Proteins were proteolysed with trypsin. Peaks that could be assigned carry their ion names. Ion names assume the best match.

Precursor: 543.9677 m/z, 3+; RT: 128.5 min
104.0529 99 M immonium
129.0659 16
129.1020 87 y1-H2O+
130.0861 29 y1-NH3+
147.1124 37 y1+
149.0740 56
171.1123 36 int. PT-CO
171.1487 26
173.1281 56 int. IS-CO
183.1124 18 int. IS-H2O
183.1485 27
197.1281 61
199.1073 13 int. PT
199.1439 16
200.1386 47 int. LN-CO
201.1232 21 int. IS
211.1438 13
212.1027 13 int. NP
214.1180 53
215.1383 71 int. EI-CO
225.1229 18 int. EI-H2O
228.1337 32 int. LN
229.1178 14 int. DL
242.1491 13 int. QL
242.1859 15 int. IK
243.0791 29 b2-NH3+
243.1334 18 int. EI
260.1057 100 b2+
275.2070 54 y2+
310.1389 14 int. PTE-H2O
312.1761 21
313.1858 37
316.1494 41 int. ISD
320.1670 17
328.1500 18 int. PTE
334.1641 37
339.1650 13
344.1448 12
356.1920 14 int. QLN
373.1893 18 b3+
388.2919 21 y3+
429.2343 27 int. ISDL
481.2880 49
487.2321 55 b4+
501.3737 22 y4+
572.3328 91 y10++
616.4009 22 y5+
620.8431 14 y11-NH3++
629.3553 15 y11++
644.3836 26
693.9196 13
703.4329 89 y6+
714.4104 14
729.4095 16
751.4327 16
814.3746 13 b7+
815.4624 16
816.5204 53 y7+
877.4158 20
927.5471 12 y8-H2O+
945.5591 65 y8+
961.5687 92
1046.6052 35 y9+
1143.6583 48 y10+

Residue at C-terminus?
K, that is, lysine.

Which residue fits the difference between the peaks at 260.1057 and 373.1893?
Here the gap is 113.0836, a match for leucine or isoleucine (L/I) with its residue mass of 113.0841.

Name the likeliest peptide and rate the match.
MQLNPTEISDLIKK
Probability: 99%